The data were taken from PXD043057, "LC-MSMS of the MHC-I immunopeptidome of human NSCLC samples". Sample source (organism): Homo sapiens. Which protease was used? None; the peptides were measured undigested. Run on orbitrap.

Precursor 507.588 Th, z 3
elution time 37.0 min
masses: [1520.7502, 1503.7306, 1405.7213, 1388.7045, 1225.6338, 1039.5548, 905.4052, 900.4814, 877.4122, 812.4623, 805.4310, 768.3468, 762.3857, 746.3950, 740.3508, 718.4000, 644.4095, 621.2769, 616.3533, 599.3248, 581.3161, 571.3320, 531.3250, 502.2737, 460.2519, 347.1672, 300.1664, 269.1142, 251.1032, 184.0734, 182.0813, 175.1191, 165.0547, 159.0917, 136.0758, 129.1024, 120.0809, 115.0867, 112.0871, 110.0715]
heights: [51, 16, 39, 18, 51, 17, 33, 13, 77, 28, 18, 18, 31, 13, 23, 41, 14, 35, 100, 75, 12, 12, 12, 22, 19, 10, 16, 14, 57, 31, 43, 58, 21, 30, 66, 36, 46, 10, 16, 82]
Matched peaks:
175.1191 y1
616.3533 y5
900.4814 y7
1405.7213 y10
621.2769 b4
768.3468 b5
905.4052 b6
502.2737 y4-NH3
599.3248 y5-NH3
300.1664 y5-NH3(2+)
1039.5548 y8-NH3
1225.6338 y9-NH3
1388.7045 y10-NH3
251.1032 a2
740.3508 a5
877.4122 a6
1520.7502 precursor
110.0715 imm. H
112.0871 imm. R-NH3
120.0809 imm. F
136.0758 imm. Y
159.0917 imm. W
Putative IDs: {"DYWRFHPSTRR": "firm, 99%"}
Modified residues: none
Chemical formula: C69H97N23O17
Intensity explained: 71%
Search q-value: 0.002
Source protein: Stromelysin-3 (MMP11, P24347)
Residues: 407-417
Species: Homo sapiens
Neutral mass: 1519.742 Da
Stretches of unproven order: Y2-R4, P7-R10